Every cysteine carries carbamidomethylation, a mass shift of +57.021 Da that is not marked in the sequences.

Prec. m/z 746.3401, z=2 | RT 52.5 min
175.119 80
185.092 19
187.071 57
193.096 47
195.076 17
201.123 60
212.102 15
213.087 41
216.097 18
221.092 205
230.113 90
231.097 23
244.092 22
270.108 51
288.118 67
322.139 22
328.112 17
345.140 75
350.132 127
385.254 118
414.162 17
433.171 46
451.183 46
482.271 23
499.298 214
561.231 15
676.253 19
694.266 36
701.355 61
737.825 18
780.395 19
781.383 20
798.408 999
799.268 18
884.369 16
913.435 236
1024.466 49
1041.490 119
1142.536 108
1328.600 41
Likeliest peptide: YGETQDPSDNPLR, high, 99%
Monoisotopic mass: 1490.6638 Da
Matched intensity: 96%
Bond coverage: 10 of 12
Order taken from the database: S8-D9, P11-L12
Peak identities: [(175.12, "y1"), (185.09, "int(PS)"), (187.07, "int(GE)"), (193.10, "a2"), (212.10, "int(NP)"), (213.09, "int(DP)"), (216.10, "int(QD-CO)"), (221.09, "b2"), (230.11, "int(TQ)"), (231.10, "int(ET)"), (244.09, "int(QD)"), (270.11, "int(GET-H2O)"), (288.12, "int(GET)"), (322.14, "a3"), (345.14, "int(TQD)"), (350.13, "b3"), (385.25, "y3"), (414.16, "int(PSDN)"), (433.17, "b4-H2O"), (451.18, "b4"), (482.27, "y4-NH3"), (499.30, "y4"), (561.23, "b5-H2O"), (676.25, "b6-H2O"), (694.27, "b6"), (701.36, "y6"), (737.83, "prec-NH3²⁺"), (780.40, "y7-H2O"), (781.38, "y7-NH3"), (798.41, "y7"), (913.44, "y8"), (1024.47, "y9-NH3"), (1041.49, "y9"), (1142.54, "y10"), (1328.60, "y12")]

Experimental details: Cleaved with trypsin. Spectrometer: Q Exactive.